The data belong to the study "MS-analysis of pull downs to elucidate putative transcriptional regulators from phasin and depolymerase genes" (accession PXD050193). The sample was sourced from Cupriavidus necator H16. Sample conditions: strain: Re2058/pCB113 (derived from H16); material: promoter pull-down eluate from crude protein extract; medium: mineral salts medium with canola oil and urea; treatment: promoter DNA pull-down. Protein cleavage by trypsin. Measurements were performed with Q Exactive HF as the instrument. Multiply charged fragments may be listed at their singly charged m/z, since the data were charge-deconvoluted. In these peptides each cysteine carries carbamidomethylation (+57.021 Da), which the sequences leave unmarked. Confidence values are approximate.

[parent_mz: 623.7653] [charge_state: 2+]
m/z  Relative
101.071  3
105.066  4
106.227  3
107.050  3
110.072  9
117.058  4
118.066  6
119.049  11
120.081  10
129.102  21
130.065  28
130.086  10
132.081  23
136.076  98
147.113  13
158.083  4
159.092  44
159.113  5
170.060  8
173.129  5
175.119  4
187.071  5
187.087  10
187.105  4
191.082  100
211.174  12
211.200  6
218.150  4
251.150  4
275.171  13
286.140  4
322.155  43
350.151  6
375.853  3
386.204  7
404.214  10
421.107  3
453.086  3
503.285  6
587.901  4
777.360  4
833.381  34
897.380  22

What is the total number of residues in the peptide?
Residue count: 10.

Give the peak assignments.
147.113 -> y1 +K, 218.150 -> y2 +A, 275.171 -> y3 +G, 404.214 -> y4 +E, 503.285 -> y5 +V, 897.380 -> y8 +SCM[Oxidation], 350.151 -> b2 +YW, 129.102 -> y1-18, 130.086 -> y1-17, 386.204 -> y4-18, 833.381 -> y8-64, 322.155 -> a2, 187.071 -> int EG, 286.140 -> int VEG, 136.076 -> immonium Y, 159.092 -> immonium W

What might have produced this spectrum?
{"YWSCM[Oxidation]VEGAK": "firm, 99%"}

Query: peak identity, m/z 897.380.
The ion y8 gives the peak at m/z 897.380; it corresponds to the last 8 residues (SCMVEGAK), charge 1+.